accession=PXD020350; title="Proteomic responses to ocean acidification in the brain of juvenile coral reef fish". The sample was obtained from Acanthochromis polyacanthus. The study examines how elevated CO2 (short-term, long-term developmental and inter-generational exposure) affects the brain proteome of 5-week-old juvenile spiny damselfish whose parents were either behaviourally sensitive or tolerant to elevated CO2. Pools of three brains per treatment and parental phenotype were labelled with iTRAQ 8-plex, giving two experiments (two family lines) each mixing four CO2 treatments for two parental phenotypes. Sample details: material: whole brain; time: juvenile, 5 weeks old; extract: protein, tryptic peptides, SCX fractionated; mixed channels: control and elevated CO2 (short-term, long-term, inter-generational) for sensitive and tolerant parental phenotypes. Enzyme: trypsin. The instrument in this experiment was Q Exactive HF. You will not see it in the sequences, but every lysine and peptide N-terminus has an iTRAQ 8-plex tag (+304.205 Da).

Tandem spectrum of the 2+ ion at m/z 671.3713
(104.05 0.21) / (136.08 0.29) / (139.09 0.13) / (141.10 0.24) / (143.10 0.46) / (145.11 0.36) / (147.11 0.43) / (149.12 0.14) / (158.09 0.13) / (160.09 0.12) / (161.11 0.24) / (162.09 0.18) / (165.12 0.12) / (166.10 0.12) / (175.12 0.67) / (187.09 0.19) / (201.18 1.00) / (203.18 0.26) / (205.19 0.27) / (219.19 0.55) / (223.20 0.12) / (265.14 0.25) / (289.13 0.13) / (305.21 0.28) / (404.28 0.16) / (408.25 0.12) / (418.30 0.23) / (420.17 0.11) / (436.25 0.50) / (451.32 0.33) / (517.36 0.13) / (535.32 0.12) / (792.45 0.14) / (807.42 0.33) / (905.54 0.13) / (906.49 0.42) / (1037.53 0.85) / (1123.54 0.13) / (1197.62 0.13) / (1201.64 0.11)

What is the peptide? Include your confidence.
MVGTVIMMR
Match probability: 99%

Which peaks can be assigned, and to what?
y1 at 175.12, y7 at 807.42, y8 at 906.49, b1 at 436.25, b2 at 535.32, b5 at 792.45, b6 at 905.54, y1-NH3 at 158.09, y2-NH3 at 289.13, y3-NH3 at 420.17, a1 at 408.25, immonium M at 104.05, cleaved tag at 305.21

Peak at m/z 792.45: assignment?
m/z 792.45, ion b5, the first 5 residues (MVGTV), charge 1+.

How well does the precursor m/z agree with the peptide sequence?
The error is -0.4 ppm relative to the theoretical m/z of 671.3715.

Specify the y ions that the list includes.
y1, y7 and y8.